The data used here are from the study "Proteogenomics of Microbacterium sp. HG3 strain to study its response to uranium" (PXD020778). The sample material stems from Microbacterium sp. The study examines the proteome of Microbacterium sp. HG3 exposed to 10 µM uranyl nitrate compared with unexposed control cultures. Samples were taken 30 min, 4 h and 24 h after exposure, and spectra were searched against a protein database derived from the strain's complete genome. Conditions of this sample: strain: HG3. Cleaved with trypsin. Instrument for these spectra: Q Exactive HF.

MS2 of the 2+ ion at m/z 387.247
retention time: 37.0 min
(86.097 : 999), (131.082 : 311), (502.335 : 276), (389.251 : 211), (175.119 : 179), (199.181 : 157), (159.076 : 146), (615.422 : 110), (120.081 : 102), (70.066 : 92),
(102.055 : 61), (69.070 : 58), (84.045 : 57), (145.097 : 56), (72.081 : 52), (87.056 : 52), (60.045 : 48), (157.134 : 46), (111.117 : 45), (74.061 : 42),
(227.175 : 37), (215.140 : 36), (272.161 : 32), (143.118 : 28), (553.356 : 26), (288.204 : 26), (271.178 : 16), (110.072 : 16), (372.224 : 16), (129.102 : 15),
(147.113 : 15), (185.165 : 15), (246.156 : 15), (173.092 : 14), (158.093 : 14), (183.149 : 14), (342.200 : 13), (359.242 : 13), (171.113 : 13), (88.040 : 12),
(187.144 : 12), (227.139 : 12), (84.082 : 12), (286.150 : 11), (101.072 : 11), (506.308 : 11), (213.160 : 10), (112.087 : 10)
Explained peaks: y1 +R = 175.119, y2 +I = 288.204, y3 +T = 389.251, y4 +I = 502.335, y5 +I = 615.422, b2 +SA = 159.076, b3 +I = 272.161, y1-NH3 = 158.093, y2-NH3 = 271.178, y3-NH3 = 372.224, a1 = 60.045, a2 = 131.082, int. IT-CO = 187.144, int. II-CO = 199.181, int. IT = 215.140, int. II = 227.175, Imm-T = 74.061, Imm-L/I = 86.097, Imm-R-NH3 = 112.087
Proposed peptide: SAIITIR
Reliability: very strong
PTMs: none; Chemical formula: C34H64N10O10; Matched intensity: 75%; Bond coverage: 5 of 6; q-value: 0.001; Neutral mass: 772.479 Da; Order taken from the database: S1-A2